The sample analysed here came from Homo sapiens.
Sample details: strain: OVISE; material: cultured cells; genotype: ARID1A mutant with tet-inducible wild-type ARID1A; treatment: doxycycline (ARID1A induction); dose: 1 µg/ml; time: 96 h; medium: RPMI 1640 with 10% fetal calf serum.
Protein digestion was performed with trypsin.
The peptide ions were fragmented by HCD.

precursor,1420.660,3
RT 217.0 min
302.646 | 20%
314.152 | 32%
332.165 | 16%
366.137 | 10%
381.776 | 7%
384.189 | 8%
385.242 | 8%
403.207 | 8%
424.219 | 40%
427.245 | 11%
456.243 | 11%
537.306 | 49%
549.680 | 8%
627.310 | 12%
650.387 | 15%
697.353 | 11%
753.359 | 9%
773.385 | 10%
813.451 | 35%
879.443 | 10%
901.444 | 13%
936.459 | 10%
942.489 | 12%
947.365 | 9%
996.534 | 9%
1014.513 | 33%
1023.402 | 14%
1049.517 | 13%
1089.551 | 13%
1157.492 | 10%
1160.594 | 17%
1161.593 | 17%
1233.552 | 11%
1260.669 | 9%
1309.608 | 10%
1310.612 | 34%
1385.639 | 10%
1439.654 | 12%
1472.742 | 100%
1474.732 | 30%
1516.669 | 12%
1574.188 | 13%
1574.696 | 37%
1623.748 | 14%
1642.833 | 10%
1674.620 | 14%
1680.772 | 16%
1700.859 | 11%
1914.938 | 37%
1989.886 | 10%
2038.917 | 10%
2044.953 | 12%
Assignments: 314.152 is b3-18, 332.165 is b3, 384.189 is int PSQA, 385.242 is int LSLA, 424.219 is y3, 427.245 is b4-18, 456.243 is int QLVD, 537.306 is y4, 627.310 is b6-18, 650.387 is y5, 773.385 is b7, 813.451 is y6, 901.444 is b8, 942.489 is y7, 996.534 is b9-18, 1014.513 is b9, 1089.551 is y8, 1160.594 is y9, 1161.593 is y9 M+1, 1472.742 is y12, 1516.669 is y26^2, 1574.188 is y27^2, 1574.696 is y27^2 M+1, 1642.833 is y14, 2044.953 is y18
Rank 1: MLSLAEQQLVDC(cam)AQDFN(deam)NHGC(cam)QGGLPSQAFEYILYNK
P(correct): 30%
Other contenders: MLSLAEQQLVDC(cam)AQDFNN(deam)HGC(cam)QGGLPSQAFEYILYNK (25%); MLSLAEQQLVDC(cam)AQ(deam)DFNNHGC(cam)QGGLPSQAFEYILYNK (20%); MLSLAEQQLVDC(cam)AQDFNNHGC(cam)QGGLPSQAFEYILYNK via the M+1 peak (5%)
Species: Homo sapiens